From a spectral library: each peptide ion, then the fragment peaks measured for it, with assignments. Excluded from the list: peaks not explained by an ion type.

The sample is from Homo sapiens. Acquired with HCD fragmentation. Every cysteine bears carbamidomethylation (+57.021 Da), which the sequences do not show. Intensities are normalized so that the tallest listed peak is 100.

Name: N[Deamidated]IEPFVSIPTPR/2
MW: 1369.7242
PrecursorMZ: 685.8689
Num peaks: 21
120.081 12 immonium F
201.124 88 a2
217.135 32 internal-PF-CO
227.103 2 internal-EP
229.119 39 b2
245.129 35 internal-PF
255.145 6 y2-NH3
272.173 3 y2
344.199 17 internal-PFV
358.161 10 b3
431.231 7 internal-PFVS
452.266 10 y4-H2O
470.274 83 y4
507.294 40 y9++
583.358 15 y5
652.382 3 y6-H2O
670.391 90 y6
769.459 41 y7
916.525 14 y8
1013.581 100 y9
1142.628 9 y10
Match probability: 0.99

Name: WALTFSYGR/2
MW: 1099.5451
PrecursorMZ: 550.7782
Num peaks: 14
120.081 40 immonium F
136.075 18 immonium Y
159.091 100 immonium W
175.119 23 y1
215.138 14 internal-LT
230.128 58 a2
249.123 8 internal-TF
258.123 70 b2
378.175 10 y3-NH3
482.235 27 y4
629.303 42 y5
730.350 75 y6
843.434 88 y7
914.471 52 y8
Match probability: 0.99

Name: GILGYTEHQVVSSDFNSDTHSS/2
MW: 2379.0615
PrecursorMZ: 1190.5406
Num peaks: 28
110.072 77 immonium H
143.118 17 a2
171.113 10 b2
225.099 22 internal-HS
239.114 35 internal-TH
312.129 32 y3-H2O
330.142 67 y3
431.190 41 y4
546.213 9 y5
747.298 20 y7
843.433 9 a8
871.438 36 b8
894.361 23 y8
938.894 14 y17++
999.489 53 b9
1009.403 10 y9
1048.938 16 y19++
1096.975 10 y20-NH3++
1098.552 58 b10
1138.017 25 b21++
1181.540 59 precursor-H2O++
1182.035 100 precursor-NH3++
1183.454 60 y11
1197.627 53 b11
1282.525 37 y12
1381.595 19 y13
1486.698 18 b14
1646.686 18 y15
Match probability: 0.99

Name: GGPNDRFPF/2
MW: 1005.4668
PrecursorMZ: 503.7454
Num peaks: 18
120.082 22 immonium F
212.104 17 b3
263.141 89 y2
410.212 7 y3
421.204 7 b8++
438.210 18 y7-NH3++
446.722 100 y7++
483.237 5 internal-PNDR
566.314 20 y4
580.253 15 b6-NH3
597.278 28 b6
630.305 17 internal-PNDRF
681.340 40 y5
716.351 32 a7
727.321 16 b7-NH3
744.348 38 b7
778.353 8 y6-NH3
795.384 84 y6
Match probability: 0.99

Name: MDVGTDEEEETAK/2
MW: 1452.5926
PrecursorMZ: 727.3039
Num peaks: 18
104.053 30 immonium M
129.102 9 y1-H2O
147.112 9 y1
219.079 36 a2
247.075 100 b2
319.194 8 y3
346.141 9 b3
545.729 7 y10-H2O++
595.259 12 y11-H2O++
604.270 9 y11++
706.333 8 y6
835.383 9 y7
950.388 42 y8
1051.433 28 y9
1108.460 67 y10
1207.519 9 y11
1208.533 10 y11 isotope
1322.554 10 y12
Match probability: 0.99